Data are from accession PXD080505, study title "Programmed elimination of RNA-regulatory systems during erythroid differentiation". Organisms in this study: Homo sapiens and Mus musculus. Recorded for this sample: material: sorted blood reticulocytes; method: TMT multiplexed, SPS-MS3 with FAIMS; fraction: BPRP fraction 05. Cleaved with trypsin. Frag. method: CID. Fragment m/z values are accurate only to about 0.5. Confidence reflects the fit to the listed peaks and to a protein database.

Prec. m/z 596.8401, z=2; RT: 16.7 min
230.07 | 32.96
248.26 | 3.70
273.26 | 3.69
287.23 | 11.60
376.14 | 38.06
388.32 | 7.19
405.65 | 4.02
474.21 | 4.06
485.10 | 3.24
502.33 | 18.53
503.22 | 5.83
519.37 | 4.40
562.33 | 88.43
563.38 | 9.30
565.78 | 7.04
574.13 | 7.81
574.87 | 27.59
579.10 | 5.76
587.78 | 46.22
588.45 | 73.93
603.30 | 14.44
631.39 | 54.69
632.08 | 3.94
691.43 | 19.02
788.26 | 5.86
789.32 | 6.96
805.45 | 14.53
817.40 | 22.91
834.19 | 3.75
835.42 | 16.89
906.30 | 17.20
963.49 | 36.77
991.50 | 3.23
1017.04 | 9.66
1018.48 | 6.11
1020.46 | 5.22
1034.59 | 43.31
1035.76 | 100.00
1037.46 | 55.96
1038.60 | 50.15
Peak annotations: 376.14 y1+ +K(+229.16), 562.33 y2+ +W, 805.45 y5+ +AGD, 906.30 y6+ +T, 287.23 b1+ +(+229.16)-G, 388.32 b2+ +T, 631.39 b5+ +AGD, 817.40 b6+ +W, 603.30 a5+, 789.32 a6+, 587.78 parent-H2O++, 563.38 y2+ 13C
Rank 1: (+229.16)-GTAGDWK(+229.16)
Confidence: likely